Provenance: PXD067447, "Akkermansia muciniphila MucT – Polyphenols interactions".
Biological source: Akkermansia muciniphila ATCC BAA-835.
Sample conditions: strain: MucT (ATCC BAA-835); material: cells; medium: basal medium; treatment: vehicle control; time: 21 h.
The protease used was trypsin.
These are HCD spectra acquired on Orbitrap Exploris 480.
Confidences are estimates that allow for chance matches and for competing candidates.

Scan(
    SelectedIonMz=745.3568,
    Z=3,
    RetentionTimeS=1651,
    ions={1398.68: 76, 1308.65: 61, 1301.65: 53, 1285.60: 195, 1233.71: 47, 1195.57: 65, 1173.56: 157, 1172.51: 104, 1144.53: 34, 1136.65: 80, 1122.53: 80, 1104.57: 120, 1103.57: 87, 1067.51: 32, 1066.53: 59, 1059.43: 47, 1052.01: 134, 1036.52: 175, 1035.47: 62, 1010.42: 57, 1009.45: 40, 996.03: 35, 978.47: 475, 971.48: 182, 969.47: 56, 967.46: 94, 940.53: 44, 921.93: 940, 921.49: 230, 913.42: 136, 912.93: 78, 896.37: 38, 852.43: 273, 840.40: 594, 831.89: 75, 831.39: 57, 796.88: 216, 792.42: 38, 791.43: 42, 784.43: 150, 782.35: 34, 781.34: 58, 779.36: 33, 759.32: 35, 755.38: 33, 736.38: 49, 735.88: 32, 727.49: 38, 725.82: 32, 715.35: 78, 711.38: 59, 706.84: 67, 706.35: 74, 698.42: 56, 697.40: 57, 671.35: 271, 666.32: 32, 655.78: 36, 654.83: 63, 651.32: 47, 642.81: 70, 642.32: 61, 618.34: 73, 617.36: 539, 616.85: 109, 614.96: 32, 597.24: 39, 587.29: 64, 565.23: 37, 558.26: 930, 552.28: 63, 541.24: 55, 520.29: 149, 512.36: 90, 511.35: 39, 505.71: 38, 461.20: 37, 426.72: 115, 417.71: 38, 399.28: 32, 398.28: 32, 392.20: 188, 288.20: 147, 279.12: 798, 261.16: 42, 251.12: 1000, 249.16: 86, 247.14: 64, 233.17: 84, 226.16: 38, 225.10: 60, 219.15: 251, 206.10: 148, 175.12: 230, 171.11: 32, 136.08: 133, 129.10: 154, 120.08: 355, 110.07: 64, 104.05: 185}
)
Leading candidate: MFIYSYQQHDHLLPGNDR
How sure: confident
Calculated mass: 2233.0375 Da; Mass error: +5.0 ppm; Share of listed intensity explained: 62%; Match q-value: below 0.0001; Species: Akkermansia muciniphila; Observed mass: 2233.049 Da
Fragment matches:
| m/z | ion |
|---|---|
| 104.05 | imm(M) |
| 110.07 | imm(H) |
| 120.08 | imm(F) |
| 136.08 | imm(Y) |
| 175.12 | y1+ |
| 233.17 | int FI-CO |
| 251.12 | a2+ |
| 261.16 | int FI |
| 279.12 | b2+ |
| 392.20 | b3+ |
| 541.24 | y5-NH3+ |
| 558.26 | y5+ |
| 587.29 | y10++ |
| 614.96 | y15+++ |
| 642.32 | y11-H2O++ |
| 642.81 | y11-NH3++ |
| 651.32 | y11++ |
| 671.35 | y6+ |
| 706.35 | y12-H2O++ |
| 706.84 | y12-NH3++ |
| 715.35 | y12++ |
| 725.82 | b11++ |
| 782.35 | b12++ |
| 784.43 | y7+ |
| 796.88 | y13++ |
| 831.39 | y14-H2O++ |
| 831.89 | y14-NH3++ |
| 840.40 | y14++ |
| 912.93 | y15-H2O++ |
| 913.42 | y15-NH3++ |
| 921.49 | y8+ |
| 921.93 | y15++ |
| 969.47 | y16-H2O++ |
| 978.47 | y16++ |
| 1036.52 | y9+ |
| 1052.01 | y17++ |
| 1301.65 | y11+ |
Apparently also in the isolation window: FVPKGGPDGGDGGDGGSVILEVDPHTNDLR [z=4] - b2+ 247.14, y2+ 288.20, y6+ 755.38, y7+ 852.43, y8+ 967.46, y9+ 1066.53, y10+ 1195.57, y11+ 1308.65